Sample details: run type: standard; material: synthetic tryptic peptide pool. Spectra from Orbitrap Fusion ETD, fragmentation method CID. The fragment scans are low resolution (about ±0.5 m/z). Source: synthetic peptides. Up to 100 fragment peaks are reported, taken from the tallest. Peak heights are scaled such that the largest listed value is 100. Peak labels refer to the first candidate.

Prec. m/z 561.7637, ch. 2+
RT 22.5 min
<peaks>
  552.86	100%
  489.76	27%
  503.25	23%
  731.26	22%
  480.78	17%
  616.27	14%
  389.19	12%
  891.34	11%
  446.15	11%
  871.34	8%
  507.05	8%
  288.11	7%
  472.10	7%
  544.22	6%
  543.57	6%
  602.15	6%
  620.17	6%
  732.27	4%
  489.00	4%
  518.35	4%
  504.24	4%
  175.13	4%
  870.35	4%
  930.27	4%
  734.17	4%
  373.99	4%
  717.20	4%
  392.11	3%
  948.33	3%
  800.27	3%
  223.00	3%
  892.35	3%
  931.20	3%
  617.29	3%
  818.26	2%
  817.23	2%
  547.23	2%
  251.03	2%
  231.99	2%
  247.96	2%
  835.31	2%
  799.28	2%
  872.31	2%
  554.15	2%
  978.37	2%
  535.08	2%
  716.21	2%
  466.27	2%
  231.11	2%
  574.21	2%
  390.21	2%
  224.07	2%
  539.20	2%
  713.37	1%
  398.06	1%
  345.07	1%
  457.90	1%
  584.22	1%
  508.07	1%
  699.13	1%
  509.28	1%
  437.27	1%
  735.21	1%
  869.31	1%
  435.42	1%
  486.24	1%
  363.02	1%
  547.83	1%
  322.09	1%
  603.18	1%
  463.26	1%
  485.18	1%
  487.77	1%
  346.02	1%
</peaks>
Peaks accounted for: 175.13 y1, 231.99 b3, 288.11 y2, 373.99 b4-18, 389.19 y3, 390.21 y3+i, 392.11 b4, 446.15 y7(2+), 480.78 y8-18(2+), 489.00 b5-18, 489.76 y8(2+), 503.25 y4, 504.24 y4+i, 507.05 b5, 508.07 b5+i, 518.35 y9(2+), 552.86 parent-18(2+), 602.15 b6-18, 603.18 b6-18+i, 616.27 y5, 617.29 y5+i, 620.17 b6, 717.20 b7-17, 731.26 y6, 732.27 y6+i, 734.17 b7, 735.21 b7+i, 817.23 b8-18, 818.26 b8-17, 835.31 b8, 891.34 y7, 892.35 y7+i, 930.27 b9-18, 948.33 b9
Shortlist:
  SGSC(cam)DLNTLR: secure
Modifications: carbamidomethylation on C4 | Elemental formula: C43H75N15O18S | Precursor mass error: -0.6 ppm | Matched intensity: 79% | Cleavages seen: 9 of 9 | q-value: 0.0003 | Measured neutral mass: 1121.513 Da